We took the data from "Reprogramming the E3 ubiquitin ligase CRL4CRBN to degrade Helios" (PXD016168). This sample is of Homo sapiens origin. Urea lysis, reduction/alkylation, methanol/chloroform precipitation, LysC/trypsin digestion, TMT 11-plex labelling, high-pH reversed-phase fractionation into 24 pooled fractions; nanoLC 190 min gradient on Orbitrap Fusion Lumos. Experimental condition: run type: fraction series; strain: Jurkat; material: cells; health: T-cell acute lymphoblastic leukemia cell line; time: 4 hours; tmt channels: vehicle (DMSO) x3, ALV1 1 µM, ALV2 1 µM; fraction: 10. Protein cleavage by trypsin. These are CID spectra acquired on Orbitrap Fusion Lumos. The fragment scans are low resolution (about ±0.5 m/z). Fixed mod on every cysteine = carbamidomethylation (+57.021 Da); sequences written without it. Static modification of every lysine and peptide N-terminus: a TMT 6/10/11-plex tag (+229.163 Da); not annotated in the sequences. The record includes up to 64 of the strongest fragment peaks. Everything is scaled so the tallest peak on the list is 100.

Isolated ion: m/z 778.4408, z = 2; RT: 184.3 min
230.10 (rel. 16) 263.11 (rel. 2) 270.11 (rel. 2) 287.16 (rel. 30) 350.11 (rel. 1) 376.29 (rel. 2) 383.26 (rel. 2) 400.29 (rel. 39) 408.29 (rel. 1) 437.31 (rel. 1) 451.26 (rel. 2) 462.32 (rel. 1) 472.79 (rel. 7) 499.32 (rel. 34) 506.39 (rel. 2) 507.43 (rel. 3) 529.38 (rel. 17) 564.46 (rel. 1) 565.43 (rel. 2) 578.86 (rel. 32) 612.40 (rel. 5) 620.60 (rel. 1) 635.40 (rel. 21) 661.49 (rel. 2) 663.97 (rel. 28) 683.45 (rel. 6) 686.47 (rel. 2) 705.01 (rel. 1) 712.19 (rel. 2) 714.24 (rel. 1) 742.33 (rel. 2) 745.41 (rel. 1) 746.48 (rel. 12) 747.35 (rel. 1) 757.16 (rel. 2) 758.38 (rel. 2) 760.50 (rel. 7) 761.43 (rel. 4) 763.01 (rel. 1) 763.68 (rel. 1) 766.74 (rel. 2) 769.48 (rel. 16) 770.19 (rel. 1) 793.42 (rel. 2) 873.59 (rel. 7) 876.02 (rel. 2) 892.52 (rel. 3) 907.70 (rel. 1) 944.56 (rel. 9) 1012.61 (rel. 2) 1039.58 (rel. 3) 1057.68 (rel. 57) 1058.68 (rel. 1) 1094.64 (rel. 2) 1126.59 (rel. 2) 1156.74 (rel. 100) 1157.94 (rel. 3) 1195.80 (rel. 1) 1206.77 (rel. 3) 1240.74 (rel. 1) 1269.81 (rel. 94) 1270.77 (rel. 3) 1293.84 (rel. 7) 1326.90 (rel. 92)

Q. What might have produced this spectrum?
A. MTPSNIAIVLGPN
Confidence in the match: secure
Alternative assignments: n/a

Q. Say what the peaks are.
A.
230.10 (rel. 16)[y2] 263.11 (rel. 2)[unknown] 270.11 (rel. 2)[unknown] 287.16 (rel. 30)[y3] 350.11 (rel. 1)[unknown] 376.29 (rel. 2)[unknown] 383.26 (rel. 2)[unknown] 400.29 (rel. 39)[y4] 408.29 (rel. 1)[unknown] 437.31 (rel. 1)[unknown] 451.26 (rel. 2)[unknown] 462.32 (rel. 1)[unknown] 472.79 (rel. 7)[unknown] 499.32 (rel. 34)[y5] 506.39 (rel. 2)[unknown] 507.43 (rel. 3)[unknown] 529.38 (rel. 17)[unknown] 564.46 (rel. 1)[unknown] 565.43 (rel. 2)[unknown] 578.86 (rel. 32)[unknown] 612.40 (rel. 5)[y6] 620.60 (rel. 1)[unknown] 635.40 (rel. 21)[unknown] 661.49 (rel. 2)[unknown] 663.97 (rel. 28)[unknown] 683.45 (rel. 6)[y7] 686.47 (rel. 2)[unknown] 705.01 (rel. 1)[unknown] 712.19 (rel. 2)[unknown] 714.24 (rel. 1)[unknown] 742.33 (rel. 2)[unknown] 745.41 (rel. 1)[unknown] 746.48 (rel. 12)[unknown] 747.35 (rel. 1)[unknown] 757.16 (rel. 2)[unknown] 758.38 (rel. 2)[unknown] 760.50 (rel. 7)[b5] 761.43 (rel. 4)[b5 13C] 763.01 (rel. 1)[unknown] 763.68 (rel. 1)[unknown] 766.74 (rel. 2)[unknown] 769.48 (rel. 16)[p-H2O 2+] 770.19 (rel. 1)[unknown] 793.42 (rel. 2)[unknown] 873.59 (rel. 7)[b6] 876.02 (rel. 2)[unknown] 892.52 (rel. 3)[y9-H2O] 907.70 (rel. 1)[unknown] 944.56 (rel. 9)[b7] 1012.61 (rel. 2)[unknown] 1039.58 (rel. 3)[b8-H2O] 1057.68 (rel. 57)[b8] 1058.68 (rel. 1)[b8 13C] 1094.64 (rel. 2)[unknown] 1126.59 (rel. 2)[unknown] 1156.74 (rel. 100)[b9] 1157.94 (rel. 3)[b9 13C] 1195.80 (rel. 1)[unknown] 1206.77 (rel. 3)[unknown] 1240.74 (rel. 1)[unknown] 1269.81 (rel. 94)[b10] 1270.77 (rel. 3)[b10 13C] 1293.84 (rel. 7)[unknown] 1326.90 (rel. 92)[b11]